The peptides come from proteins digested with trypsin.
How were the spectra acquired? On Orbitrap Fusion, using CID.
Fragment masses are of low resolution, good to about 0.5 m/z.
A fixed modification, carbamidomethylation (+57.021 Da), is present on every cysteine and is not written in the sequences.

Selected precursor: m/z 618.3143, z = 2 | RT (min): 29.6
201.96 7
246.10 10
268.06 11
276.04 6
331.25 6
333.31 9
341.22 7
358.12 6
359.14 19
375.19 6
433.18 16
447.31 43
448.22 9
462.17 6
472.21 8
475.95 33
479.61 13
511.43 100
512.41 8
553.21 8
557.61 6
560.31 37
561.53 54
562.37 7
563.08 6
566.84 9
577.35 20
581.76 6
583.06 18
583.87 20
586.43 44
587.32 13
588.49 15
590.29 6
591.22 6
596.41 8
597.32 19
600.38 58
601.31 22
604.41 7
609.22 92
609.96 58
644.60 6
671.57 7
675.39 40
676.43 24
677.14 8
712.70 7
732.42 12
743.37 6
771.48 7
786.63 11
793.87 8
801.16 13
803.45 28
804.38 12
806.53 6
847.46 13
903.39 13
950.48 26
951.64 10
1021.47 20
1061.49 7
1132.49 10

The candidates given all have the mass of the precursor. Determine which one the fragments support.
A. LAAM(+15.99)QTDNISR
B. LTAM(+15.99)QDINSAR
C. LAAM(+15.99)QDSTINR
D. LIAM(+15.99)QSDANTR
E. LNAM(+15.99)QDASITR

B fits best. Matching b and y ions: 4 for A, 15 for B, 3 for C, 3 for D and 6 for E.

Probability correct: 99%
Assigned peaks: 511.43 is y9²⁺, 609.22 is parent-H2O²⁺, 447.31 is y4, 675.39 is y6, 560.31 is y5, 475.95 is y8²⁺, 803.45 is y7, 950.48 is y8, 1021.47 is y9, 433.18 is b4, 903.39 is b8, 804.38 is y7+i, 951.64 is y8+i, 246.10 is y2, 448.22 is y4+i, 333.31 is y3, 771.48 is b7-H2O, 1061.49 is b10